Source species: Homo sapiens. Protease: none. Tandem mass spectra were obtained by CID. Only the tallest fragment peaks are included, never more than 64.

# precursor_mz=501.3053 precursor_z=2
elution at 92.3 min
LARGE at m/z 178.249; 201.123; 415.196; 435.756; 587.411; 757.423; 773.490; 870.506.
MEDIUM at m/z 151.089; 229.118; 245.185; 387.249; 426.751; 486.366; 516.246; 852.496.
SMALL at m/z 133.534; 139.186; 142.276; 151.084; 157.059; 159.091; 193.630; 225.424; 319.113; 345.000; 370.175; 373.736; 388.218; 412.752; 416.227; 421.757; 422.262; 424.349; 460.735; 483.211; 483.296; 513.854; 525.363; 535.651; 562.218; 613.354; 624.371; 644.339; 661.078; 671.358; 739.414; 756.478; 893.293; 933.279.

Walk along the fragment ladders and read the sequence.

Taking the precursor at m/z 501.3053 with its charge of 2+, we get a neutral mass of 1000.596 Da.

y series from the C-terminal end, starting value H2O + H+ (19.018):
y2 245.185: +226.167 = a gap consistent with L/I + L/I
y4 486.366: +241.181 = a gap consistent with K + L/I
y5 587.411: +101.045 = T
y6 773.490: +186.079 = W
Mass difference, last y ion to MH+: 228.11 = a gap consistent with D + L/I, or E + V

b ions in order from the N-terminus, measured from a proton (1.007):
b2 229.118: +228.111 = a gap consistent with D + L/I, or E + V, or M + P
b3 415.196: +186.078 = W
b4 516.246: +101.050 = T
b5 644.339: +128.093 = K
b6 757.423: +113.084 = L/I
b7 870.506: +113.083 = L/I
From the final b ion to the full peptide (MH+, water subtracted): 113.09 = L/I

These steps get as far as <228.111>WTKLLL, leaving the gaps open. Each L may be isoleucine.

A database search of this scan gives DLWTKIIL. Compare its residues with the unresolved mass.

228.111: DL, 228.111 by calculation
The whole peptide comes to 1000.596 Da, against 1000.596 measured.

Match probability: 99%
Marked peaks: 159.09 [Imm-W], 201.12 [a2], 229.12 [b2], 245.19 [y2], 387.25 [y6 2+], 415.20 [b3], 416.23 [int. WTK], 426.75 [b7-H2O 2+], 435.76 [b7 2+], 486.37 [y4], 516.25 [b4], 587.41 [y5], 644.34 [b5], 739.41 [b6-H2O], 757.42 [b6], 773.49 [y6], 852.50 [b7-H2O], 870.51 [b7]